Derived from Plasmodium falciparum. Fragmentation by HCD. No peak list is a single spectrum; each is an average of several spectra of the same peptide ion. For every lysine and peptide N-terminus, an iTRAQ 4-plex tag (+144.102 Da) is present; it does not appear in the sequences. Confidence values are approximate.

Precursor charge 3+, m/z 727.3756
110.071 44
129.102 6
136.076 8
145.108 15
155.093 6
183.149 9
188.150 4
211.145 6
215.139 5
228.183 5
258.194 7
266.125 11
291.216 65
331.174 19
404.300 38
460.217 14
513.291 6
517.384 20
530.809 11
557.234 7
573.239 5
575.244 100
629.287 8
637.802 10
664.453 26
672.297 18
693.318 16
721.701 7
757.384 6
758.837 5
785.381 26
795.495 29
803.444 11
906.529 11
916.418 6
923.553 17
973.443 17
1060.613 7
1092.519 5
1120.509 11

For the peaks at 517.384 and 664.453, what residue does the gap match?
They sit 147.069 apart, and that matches phenylalanine (F) (residue mass 147.068).

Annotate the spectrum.
y1 +K 291.216; y2 +L 404.300; y3 +L 517.384; y4 +F 664.453; y5 +M 795.495; y6 +Q 923.553; y7 +H 1060.613; y7^2+ 530.809; y12^2+ 803.444; b2 +AD 331.174; b3 +E 460.217; b4 +D 575.244; b5 +P 672.297; b6 +I 785.381; b7 +M 916.418; b8 +G 973.443; b9 +F 1120.509; b10^2+ +H 629.287; b11^2+ +Q 693.318; b12^2+ +M 758.837; y6-17 906.529; b4-18 557.234; a1 188.150; a6 757.384; a9 1092.519; parent-17^3+ 721.701; int. PI-28 183.149; int. PI 211.145; int. HQ 266.125; imm H 110.071; intact tag 145.108

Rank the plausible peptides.
ADEDPIMGFHQMFLLK
Confidence: near certain

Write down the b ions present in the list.
b2, b3, b4, b5, b6, b7, b8, b9, b10, b11 and b12.